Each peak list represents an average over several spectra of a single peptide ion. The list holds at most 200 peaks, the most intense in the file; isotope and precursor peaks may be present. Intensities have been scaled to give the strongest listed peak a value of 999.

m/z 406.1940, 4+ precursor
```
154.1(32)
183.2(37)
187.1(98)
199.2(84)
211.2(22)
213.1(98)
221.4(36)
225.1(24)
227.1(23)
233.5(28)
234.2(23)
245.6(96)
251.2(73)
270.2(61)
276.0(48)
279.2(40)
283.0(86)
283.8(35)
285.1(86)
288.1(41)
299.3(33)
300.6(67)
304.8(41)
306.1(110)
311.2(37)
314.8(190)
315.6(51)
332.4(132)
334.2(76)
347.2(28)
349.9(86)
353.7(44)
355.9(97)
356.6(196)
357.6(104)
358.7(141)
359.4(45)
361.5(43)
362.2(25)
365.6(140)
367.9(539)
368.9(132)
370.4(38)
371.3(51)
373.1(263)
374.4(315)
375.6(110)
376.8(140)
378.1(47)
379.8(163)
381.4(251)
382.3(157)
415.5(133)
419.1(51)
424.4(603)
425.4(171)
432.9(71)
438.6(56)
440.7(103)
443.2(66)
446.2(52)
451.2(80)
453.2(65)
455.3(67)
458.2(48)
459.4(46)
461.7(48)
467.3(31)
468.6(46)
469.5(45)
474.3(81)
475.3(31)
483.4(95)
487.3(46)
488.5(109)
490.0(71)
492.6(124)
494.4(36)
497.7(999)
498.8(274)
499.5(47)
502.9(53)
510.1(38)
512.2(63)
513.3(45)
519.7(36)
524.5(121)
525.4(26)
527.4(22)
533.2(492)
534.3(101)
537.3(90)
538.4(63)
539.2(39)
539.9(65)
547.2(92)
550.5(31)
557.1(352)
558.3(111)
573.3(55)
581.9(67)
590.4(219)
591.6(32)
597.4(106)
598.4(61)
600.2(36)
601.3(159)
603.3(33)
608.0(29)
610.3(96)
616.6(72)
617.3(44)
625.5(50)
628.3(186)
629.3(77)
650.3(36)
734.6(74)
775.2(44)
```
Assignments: y2 at 276.0; b2 at 285.1; b6++ at 314.8; y6++ at 367.9; y3 at 373.1; y7++ at 424.4; y8++ at 497.7; y4 at 510.1; y9++ at 533.2; b5 at 557.1; y10++ at 590.4; y5 at 597.4; b6 at 628.3; b6 iso1 at 629.3; b7 at 775.2
Best match: HM(+15.99)GTNAFLHSHPEK (confident)
Mods: oxidation on M2
Molecular formula: C70H104N22O21S
Explained intensity: 35%
Source protein: Dolichyl-phosphate-mannose--protein mannosyltransferase 4 (ogm4, O42933)
Residues: 349-362
Organism: Schizosaccharomyces pombe

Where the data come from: The sample comes from Schizosaccharomyces pombe. Fragmentation used: CID. Expect fragment mass errors of up to 0.5 m/z.